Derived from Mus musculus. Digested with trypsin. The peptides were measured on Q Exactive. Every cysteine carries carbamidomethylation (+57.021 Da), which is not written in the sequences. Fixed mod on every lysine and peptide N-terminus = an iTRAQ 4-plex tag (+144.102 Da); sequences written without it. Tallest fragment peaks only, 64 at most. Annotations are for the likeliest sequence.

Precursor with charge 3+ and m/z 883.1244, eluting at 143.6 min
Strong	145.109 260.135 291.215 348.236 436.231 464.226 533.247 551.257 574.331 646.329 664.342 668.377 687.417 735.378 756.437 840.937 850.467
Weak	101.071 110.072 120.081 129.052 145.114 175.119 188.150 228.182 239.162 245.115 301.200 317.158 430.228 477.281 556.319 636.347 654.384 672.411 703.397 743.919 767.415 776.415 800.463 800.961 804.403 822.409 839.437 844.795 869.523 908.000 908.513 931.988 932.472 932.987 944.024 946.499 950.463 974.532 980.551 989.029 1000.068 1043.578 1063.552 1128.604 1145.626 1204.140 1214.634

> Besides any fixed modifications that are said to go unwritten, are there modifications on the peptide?
Yes, modified as follows: phosphorylation on S15.

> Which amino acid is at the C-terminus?
Lysine, written K.

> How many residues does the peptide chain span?
Residue count: 20.

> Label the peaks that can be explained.
291.215  y1
348.236  y2
477.281  y3
574.331  y4
687.417  y5
260.135  b1
317.158  b2
464.226  b3
551.257  b4
664.342  b5
735.378  b6
822.409  b7
950.463  b8
1063.552  b9
668.377  b10^2
776.415  b12^2
840.937  b13^2
556.319  y4-H2O
756.437  y6-H3PO4
869.523  y7-H3PO4
1214.634  y10-H3PO4
743.919  y11-H3PO4^2
800.463  y12-H3PO4^2
908.000  y14-H3PO4^2
1000.068  y16-H3PO4^2
1043.578  y17-H3PO4^2
1145.626  y19-H3PO4^2
533.247  b4-H2O
646.329  b5-H2O
804.403  b7-H2O
767.415  b12-H2O^2
931.988  b15-H3PO4^2
436.231  a3
636.347  a5
850.467  precursor-H3PO4^3
101.071  immonium Q
120.081  immonium F
145.109  whole tag
800.961  y12-H3PO4^2 iso1

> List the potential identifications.
DGFSLASQLKSEELS[Phospho]LPEGK
Certainty: 0.99